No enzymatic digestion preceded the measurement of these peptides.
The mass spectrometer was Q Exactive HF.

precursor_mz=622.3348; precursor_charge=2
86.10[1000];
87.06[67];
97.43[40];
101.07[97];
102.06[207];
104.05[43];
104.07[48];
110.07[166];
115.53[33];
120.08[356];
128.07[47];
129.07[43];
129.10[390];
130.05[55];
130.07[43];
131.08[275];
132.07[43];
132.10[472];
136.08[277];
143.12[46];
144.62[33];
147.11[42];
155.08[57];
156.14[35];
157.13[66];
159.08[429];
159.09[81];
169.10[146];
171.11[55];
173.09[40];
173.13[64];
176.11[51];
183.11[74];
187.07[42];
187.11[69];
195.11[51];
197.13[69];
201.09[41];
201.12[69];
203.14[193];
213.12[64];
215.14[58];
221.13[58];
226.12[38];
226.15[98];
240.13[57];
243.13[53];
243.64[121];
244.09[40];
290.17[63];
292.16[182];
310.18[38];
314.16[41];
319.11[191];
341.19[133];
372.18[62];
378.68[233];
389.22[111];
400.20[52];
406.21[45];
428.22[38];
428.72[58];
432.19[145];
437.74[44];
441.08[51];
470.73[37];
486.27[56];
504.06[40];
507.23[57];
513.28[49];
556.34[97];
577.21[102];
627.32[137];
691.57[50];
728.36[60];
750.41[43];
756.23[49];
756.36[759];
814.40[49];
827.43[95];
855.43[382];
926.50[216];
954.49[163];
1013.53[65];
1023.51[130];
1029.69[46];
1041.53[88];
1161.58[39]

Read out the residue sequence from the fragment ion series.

The precursor, m/z 622.3348 with charge state 2+, has neutral mass 1242.655 Da.

y series | from C-terminus | start H2O + H+ (19.018):
y1 132.10: +113.08 = L/I
y2 203.14: +71.04 = A
y3 290.17: +87.03 = S
Between the last y ion and the whole peptide (MH+): 953.49 = residues left unassigned

b series, read from the N-terminus, starting from a proton (1.007):
b 400.20: +399.19 = residues left unassigned
b 513.28: +113.08 = L/I
b 627.32: +114.04 = N
b 756.36: +129.04 = E
b 855.43: +99.07 = V
b 954.49: +99.06 = V
b 1041.53: +87.04 = S
From the end of the b ladder to the whole peptide (MH+, less water): 184.12 = a gap consistent with A + L/I

That gives [399.19 Da]LNEVVSAL; these steps do not settle the rest. Mass does not tell L from I, so L stands for either.

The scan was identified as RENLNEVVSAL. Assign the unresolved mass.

REN accounts for the 399.19 gap (calc. 399.187).
Total: 1242.657 Da calculated, 1242.655 Da from the precursor.

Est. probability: 99%
Fragment annotation: 86.10 [imm L/I], 87.06 [imm N], 102.06 [imm E], 132.10 [y1], 203.14 [y2], 290.17 [y3], 314.16 [b5^2], 378.68 [b6^2], 400.20 [b3], 428.22 [b7^2], 513.28 [b4], 627.32 [b5], 756.36 [b6], 827.43 [a7], 855.43 [b7], 926.50 [a8], 954.49 [b8], 1013.53 [a9], 1023.51 [b9-18], 1041.53 [b9]